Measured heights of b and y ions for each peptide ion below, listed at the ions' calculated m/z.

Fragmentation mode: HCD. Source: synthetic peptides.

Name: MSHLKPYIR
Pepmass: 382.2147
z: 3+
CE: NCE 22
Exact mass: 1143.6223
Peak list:
175.12 3 <y1>
219.08 6 <b2>
274.66 30 <y4²⁺>
288.20 5 <y2>
299.16 5 <b5²⁺>
338.71 3 <y5²⁺>
347.69 2 <b6²⁺>
356.14 9 <b3>
395.25 6 <y6²⁺>
429.22 1 <b7²⁺>
451.27 9 <y3>
463.78 43 <y7²⁺>
469.22 5 <b4>
485.76 1 <b8²⁺>
507.30 100 <y8²⁺>
548.32 37 <y4>
597.32 2 <b5>
676.41 8 <y5>
789.50 7 <y6>
857.43 1 <b7>

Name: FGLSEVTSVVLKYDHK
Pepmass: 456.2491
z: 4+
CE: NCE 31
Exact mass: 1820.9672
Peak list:
147.11 29 <y1>
205.10 16 <b2>
284.17 48 <y2>
402.22 9 <y6²⁺>
451.76 37 <y7²⁺>
501.29 21 <y8²⁺>
534.26 42 <b5>
544.81 60 <y9²⁺>
562.26 18 <y4>
595.33 100 <y10²⁺>
633.32 9 <b6>
644.87 8 <y11²⁺>
690.36 23 <y5>
803.44 25 <y6>

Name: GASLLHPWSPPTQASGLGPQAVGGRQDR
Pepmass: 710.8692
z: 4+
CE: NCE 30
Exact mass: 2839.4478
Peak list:
129.07 2 <b2>
175.12 20 <y1>
216.10 5 <b3>
290.15 1 <y2>
329.18 4 <b4>
361.86 2 <y10³⁺>
418.20 2 <y3>
442.27 3 <b5>
475.25 1 <b9²⁺>
493.76 1 <y9²⁺>
523.77 6 <b10²⁺>
542.29 16 <y10²⁺>
570.80 42 <y11²⁺>
572.30 5 <b11²⁺>
579.32 30 <b6>
598.98 3 <y18³⁺>
622.82 4 <b12²⁺>
627.34 14 <y12²⁺>
631.33 52 <y5>
631.33 52 <y19³⁺>
655.85 47 <y13²⁺>
676.38 2 <b7>
686.85 3 <b13²⁺>
688.35 2 <y6>
699.37 100 <y14²⁺>
722.37 4 <y21³⁺>
722.37 4 <b14²⁺>
734.88 83 <y15²⁺>
794.40 4 <b16²⁺>
798.91 33 <y16²⁺>
800.40 3 <y23³⁺>
849.44 23 <y17²⁺>
850.94 4 <b17²⁺>
858.45 1 <y8>
862.46 6 <b8>
879.45 1 <b18²⁺>
889.45 13 <b27³⁺>
897.96 26 <y18²⁺>
904.80 2 <y26³⁺>
946.49 3 <y19²⁺>
949.49 40 <b9>
990.01 2 <y20²⁺>
1046.54 2 <b10>
1131.57 3 <y22²⁺>
1244.64 4 <b12>

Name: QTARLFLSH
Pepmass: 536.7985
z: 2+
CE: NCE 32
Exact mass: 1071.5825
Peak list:
156.08 100 <y1>
230.11 1 <b2>
243.11 26 <y2>
356.19 2 <y3>
457.25 2 <b4>
472.77 1 <y8²⁺>
503.26 1 <y4>
570.34 1 <b5>
616.35 1 <y5>
717.40 5 <b6>
830.49 13 <b7>
843.48 3 <y7>
917.52 23 <b8>
944.53 2 <y8>

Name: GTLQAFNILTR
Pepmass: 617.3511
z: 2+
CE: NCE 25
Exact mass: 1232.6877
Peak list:
159.08 6 <b2>
175.12 7 <y1>
272.16 6 <b3>
276.17 20 <y2>
308.69 1 <y5²⁺>
389.25 20 <y3>
400.22 10 <b4>
471.26 11 <b5>
481.77 15 <y8²⁺>
502.33 10 <y4>
538.32 21 <y9²⁺>
588.84 1 <y10²⁺>
616.38 28 <y5>
618.32 3 <b6>
732.37 1 <b7>
763.45 72 <y6>
834.48 100 <y7>
845.45 3 <b8>
958.54 2 <b9>
962.54 45 <y8>
1059.58 1 <b10>
1075.63 5 <y9>

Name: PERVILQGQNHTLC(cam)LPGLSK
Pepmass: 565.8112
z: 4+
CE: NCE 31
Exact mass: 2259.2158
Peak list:
147.11 56 <y1>
192.11 2 <b3²⁺>
227.10 4 <b2>
234.14 25 <y2>
241.64 8 <b4²⁺>
251.16 23 <y5²⁺>
298.18 44 <b5²⁺>
347.23 5 <y3>
354.72 25 <b6²⁺>
383.20 6 <b3>
404.25 13 <y4>
418.75 25 <b7²⁺>
424.90 6 <b11³⁺>
444.25 6 <y8²⁺>
458.58 13 <b12³⁺>
482.27 19 <b4>
496.28 6 <b13³⁺>
501.30 100 <y5>
549.62 7 <b14³⁺>
563.31 5 <y10²⁺>
595.36 56 <b5>
614.39 9 <y6>
620.33 9 <y11²⁺>
636.84 6 <b11²⁺>
678.71 4 <y18³⁺>
684.36 7 <y12²⁺>
687.37 5 <b12²⁺>
708.44 32 <b6>
712.87 57 <y13²⁺>
721.73 18 <y19³⁺>
743.91 15 <b13²⁺>
774.42 19 <y7>
776.90 16 <y14²⁺>
823.93 28 <b14²⁺>
833.44 10 <y15²⁺>
836.50 4 <b7>
880.47 11 <b15²⁺>
887.50 16 <y8>
957.50 5 <b17²⁺>
988.55 8 <y9>

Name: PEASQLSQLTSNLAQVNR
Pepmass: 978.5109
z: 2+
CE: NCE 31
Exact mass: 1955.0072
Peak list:
175.12 16 <y1>
227.10 34 <b2>
289.16 19 <y2>
298.14 39 <b3>
385.17 16 <b4>
388.23 13 <y3>
513.23 30 <b5>
516.29 18 <y4>
587.33 22 <y5>
626.31 19 <b6>
700.41 8 <y6>
713.35 7 <b7>
814.45 9 <y7>
901.48 30 <y8>
954.49 12 <b9>
1002.53 70 <y9>
1115.62 49 <y10>
1243.68 33 <y11>
1330.71 100 <y12>
1443.79 44 <y13>
1571.85 11 <y14>
1658.88 13 <y15>

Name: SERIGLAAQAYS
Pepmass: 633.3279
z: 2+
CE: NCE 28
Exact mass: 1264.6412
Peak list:
106.05 2 <y1>
217.08 2 <b2>
269.11 61 <y2>
340.15 6 <y3>
364.21 5 <b7²⁺>
373.18 6 <b3>
399.73 24 <b8²⁺>
463.76 78 <b9²⁺>
468.21 4 <y4>
486.27 5 <b4>
499.27 69 <b10²⁺>
525.29 1 <y10²⁺>
539.25 1 <y5>
543.29 3 <b5>
580.81 5 <b11²⁺>
610.28 1 <y6>
656.37 14 <b6>
723.37 1 <y7>
727.41 24 <b7>
798.45 28 <b8>
893.47 1 <y9>
926.51 42 <b9>
997.54 100 <b10>
1049.57 2 <y10>
1160.61 2 <b11>

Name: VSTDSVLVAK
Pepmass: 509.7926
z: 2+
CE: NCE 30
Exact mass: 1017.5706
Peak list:
147.11 84 <y1>
187.11 55 <b2>
218.15 42 <y2>
317.22 30 <y3>
403.18 6 <b4>
416.74 6 <y8²⁺>
430.30 13 <y4>
460.26 8 <y9²⁺>
616.40 25 <y6>
702.37 28 <b7>
731.43 33 <y7>
832.48 100 <y8>
919.51 89 <y9>

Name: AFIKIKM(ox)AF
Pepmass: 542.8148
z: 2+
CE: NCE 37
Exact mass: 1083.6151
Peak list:
166.09 50 <y1>
219.11 100 <b2>
237.12 19 <y2>
332.20 13 <b3>
377.22 10 <y6²⁺>
384.16 23 <y3>
424.76 7 <b7²⁺>
433.76 11 <y7²⁺>
460.28 9 <b8²⁺>
507.30 4 <y8²⁺>
512.25 33 <y4>
573.38 30 <b5>
625.34 27 <y5>
753.43 52 <y6>
848.51 6 <b7>
866.52 24 <y7>

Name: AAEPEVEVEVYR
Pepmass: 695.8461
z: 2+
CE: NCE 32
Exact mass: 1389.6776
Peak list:
143.08 48 <b2>
175.12 9 <y1>
272.12 10 <b3>
338.18 10 <y2>
369.18 1 <b4>
437.25 12 <y3>
447.24 1 <y7²⁺>
498.22 2 <b5>
560.29 85 <y9²⁺>
566.29 28 <y4>
597.29 2 <b6>
665.36 40 <y5>
726.33 1 <b7>
794.40 70 <y6>
893.47 72 <y7>
1022.52 32 <y8>
1119.57 100 <y9>
1248.61 4 <y10>
1319.65 1 <y11>

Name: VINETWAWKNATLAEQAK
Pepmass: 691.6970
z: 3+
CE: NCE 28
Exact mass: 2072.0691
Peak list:
147.11 3 <y1>
213.16 28 <b2>
218.15 3 <y2>
327.20 6 <b3>
346.21 4 <y3>
456.25 3 <b4>
475.25 5 <y4>
537.30 5 <y10²⁺>
546.29 13 <y5>
557.29 1 <b5>
621.82 1 <b10²⁺>
630.34 5 <y11²⁺>
657.34 2 <b11²⁺>
659.37 10 <y6>
665.86 7 <y12²⁺>
743.37 1 <b6>
758.90 13 <y13²⁺>
760.42 13 <y7>
809.42 18 <y14²⁺>
814.41 2 <b7>
831.46 5 <y8>
873.94 14 <y15²⁺>
928.47 1 <b16²⁺>
930.97 100 <y16²⁺>
945.50 12 <y9>
963.99 1 <b17²⁺>
987.51 14 <y17²⁺>
1000.49 1 <b8>
1073.59 6 <y10>
1259.67 5 <y11>
1330.71 3 <y12>
1516.79 1 <y13>

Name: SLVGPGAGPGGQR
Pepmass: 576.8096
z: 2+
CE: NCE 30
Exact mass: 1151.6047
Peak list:
175.12 11 <y1>
201.12 61 <b2>
300.19 14 <b3>
357.21 6 <b4>
398.71 100 <y9²⁺>
427.22 74 <y10²⁺>
476.75 26 <y11²⁺>
514.27 18 <y5>
571.29 59 <y6>
642.33 17 <y7>
699.35 15 <y8>
796.41 54 <y9>
853.43 91 <y10>
952.50 22 <y11>

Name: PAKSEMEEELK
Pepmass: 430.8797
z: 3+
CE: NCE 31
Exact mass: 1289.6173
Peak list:
147.11 100 <y1>
169.10 13 <b2>
257.14 8 <b5²⁺>
260.20 65 <y2>
297.19 16 <b3>
322.66 9 <b6²⁺>
387.18 8 <b7²⁺>
389.24 11 <y3>
451.70 20 <b8²⁺>
513.27 20 <b5>
516.22 18 <b9²⁺>
518.28 44 <y4>
561.77 22 <y9²⁺>
597.29 49 <y10²⁺>
644.31 16 <b6>
647.32 65 <y5>
773.35 7 <b7>
778.37 22 <y6>
902.39 11 <b8>
994.44 38 <y8>
1031.44 13 <b9>